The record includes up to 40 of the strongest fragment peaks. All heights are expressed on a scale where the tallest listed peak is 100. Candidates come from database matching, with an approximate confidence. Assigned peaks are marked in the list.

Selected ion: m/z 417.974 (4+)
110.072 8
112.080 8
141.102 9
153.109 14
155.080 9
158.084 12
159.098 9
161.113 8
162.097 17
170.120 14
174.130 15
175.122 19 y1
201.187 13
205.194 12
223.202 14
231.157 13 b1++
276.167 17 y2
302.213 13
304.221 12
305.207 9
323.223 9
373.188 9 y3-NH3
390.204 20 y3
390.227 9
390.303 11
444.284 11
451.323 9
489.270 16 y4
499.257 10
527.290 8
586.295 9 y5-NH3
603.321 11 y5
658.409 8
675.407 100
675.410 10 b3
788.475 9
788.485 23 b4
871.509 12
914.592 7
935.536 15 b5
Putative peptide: [iTRAQ8plex]-RVDLM[Oxidation]MNVNTR
How sure: moderate
Runners-up: [iTRAQ8plex]-RVDLMM[Oxidation]NVNTR, very weak
Positional isomers that this scan does not fully resolve.
Protein: Hydroxysteroid dehydrogenase-like protein 2 (HSDL2, A0ABI7WWQ2); Protein positions: 119-129; Species: Felis catus; Measured neutral mass: 1667.867 Da

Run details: This one is from Felis catus. Conditions of this sample: time: 7 days post-infection. Proteins were proteolysed with trypsin. MS instrument: TripleTOF 5600.